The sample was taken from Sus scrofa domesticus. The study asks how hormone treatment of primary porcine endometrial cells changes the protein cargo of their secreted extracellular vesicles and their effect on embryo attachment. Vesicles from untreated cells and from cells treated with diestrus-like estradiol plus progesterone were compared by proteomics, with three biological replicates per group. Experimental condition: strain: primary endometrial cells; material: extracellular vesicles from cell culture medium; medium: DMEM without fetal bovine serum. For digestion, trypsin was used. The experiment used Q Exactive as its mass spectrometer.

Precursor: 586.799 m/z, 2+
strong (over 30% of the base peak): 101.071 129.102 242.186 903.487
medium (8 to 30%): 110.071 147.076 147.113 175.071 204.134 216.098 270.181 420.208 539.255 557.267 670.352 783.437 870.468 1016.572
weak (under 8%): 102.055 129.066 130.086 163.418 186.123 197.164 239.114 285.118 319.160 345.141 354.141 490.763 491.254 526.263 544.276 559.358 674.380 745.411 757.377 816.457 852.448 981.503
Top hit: SSQSLLHTDGK (prob. 99%)
PTMs: none; Formula: C48H81N15O19; Calculated monoisotopic mass: 1171.5833 Da; Matched intensity: 69%; Cleavages seen: 9 of 10; Neutral mass: 1171.583 Da
Explained peaks: 147.11 (y1 +K); 204.13 (y2 +G); 319.16 (y3 +D); 420.21 (y4 +T); 557.27 (y5 +H); 670.35 (y6 +L); 783.44 (y7 +L); 870.47 (y8 +S); 175.07 (b2 +SS); 129.10 (y1-H2O); 130.09 (y1-NH3); 186.12 (y2-H2O); 539.26 (y5-H2O); 852.45 (y8-H2O); 981.50 (y9-NH3); 490.76 (y9-H2O²⁺); 491.25 (y9-NH3²⁺); 285.12 (b3-H2O); 147.08 (a2); 216.10 (SQ internal); 239.11 (HT internal); 354.14 (HTD internal); 101.07 (Q immonium); 110.07 (H immonium)